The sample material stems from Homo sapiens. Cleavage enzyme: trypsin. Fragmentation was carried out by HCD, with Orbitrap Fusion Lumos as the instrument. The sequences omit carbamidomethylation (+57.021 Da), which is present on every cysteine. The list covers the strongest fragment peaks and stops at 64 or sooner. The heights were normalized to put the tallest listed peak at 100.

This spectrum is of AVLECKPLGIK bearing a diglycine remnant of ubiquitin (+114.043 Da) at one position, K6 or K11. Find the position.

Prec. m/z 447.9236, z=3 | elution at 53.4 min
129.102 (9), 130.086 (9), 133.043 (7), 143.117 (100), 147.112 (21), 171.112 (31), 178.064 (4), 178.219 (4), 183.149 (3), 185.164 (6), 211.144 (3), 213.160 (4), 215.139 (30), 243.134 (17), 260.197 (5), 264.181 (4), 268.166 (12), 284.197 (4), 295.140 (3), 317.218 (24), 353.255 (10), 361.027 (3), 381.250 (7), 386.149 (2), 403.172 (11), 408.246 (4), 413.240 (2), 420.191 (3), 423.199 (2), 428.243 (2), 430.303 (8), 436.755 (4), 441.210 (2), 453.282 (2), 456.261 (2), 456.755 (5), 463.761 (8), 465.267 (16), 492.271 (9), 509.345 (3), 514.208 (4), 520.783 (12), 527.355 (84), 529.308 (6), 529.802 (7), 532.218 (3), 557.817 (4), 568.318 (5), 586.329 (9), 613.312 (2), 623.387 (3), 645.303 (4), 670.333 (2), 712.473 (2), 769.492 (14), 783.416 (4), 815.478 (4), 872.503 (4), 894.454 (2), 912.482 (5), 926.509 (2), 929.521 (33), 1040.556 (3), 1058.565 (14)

The modification must be on K6, not on K11, to fit y1 at 147.112, y3 at 317.218 and y5 at 527.355. Localized to K6: AVLECK(+114.04)PLGIK.

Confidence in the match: 99%
Fragment assignments: y1-H2O (129.102), y1-NH3 (130.086), C(cam) immonium (133.043), a2 (143.117), y1 (147.112), b2 (171.112), PL-CO internal (183.149), VL-CO internal (185.164), PL internal (211.144), VL internal (213.160), LE-CO internal (215.139), LE internal (243.134), y2 (260.197), y5²⁺ (264.181), PLG internal (268.166), b3 (284.197), y3 (317.218), PLGI internal (381.250), b4 (413.240), y4 (430.303), K(+114.04)PL internal (453.282), y7-NH3²⁺ (456.755), y7²⁺ (465.267), ECK(+114.04)-H2O internal (514.208), y8-H2O²⁺ (520.783), y5 (527.355), ECK(+114.04) internal (532.218), y9²⁺ (586.329), CK(+114.04)PL internal (613.312), LECK(+114.04) internal (645.303), y6 (769.492), b7-H2O (894.454), y7 (929.521), y8-H2O (1040.556), y8 (1058.565)